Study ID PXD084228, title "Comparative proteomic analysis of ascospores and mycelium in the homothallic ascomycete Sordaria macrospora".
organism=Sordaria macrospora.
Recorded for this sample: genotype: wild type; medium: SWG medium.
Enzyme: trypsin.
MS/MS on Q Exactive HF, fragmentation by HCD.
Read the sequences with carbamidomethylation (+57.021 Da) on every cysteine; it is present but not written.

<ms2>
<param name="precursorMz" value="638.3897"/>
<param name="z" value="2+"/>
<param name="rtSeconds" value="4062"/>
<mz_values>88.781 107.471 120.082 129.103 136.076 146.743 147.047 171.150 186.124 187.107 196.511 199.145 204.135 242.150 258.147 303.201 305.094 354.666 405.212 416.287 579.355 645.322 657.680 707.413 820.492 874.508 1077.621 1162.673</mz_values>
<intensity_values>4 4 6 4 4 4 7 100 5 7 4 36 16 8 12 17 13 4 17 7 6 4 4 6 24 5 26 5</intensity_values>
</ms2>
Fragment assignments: 171.150 [a2], 199.145 [b2], 1077.621 [y10], 820.492 [y7], 303.201 [y3], 405.212 [internal LQY], 204.135 [y2], 258.147 [internal SGI], 242.150 [internal LQ], 187.107 [y2-NH3], 416.287 [y4], 579.355 [y5], 707.413 [y6], 186.124 [y2-H2O], 129.103 [y1-H2O], 136.076 [immonium Y]
Call: VVSGILQYLVGK 0.99
Molecular formula: C60H102N14O16 | Mass error: +3.9 ppm | Share of listed intensity explained: 82% | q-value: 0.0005 | Order taken from the database: S3-I5, G11-K12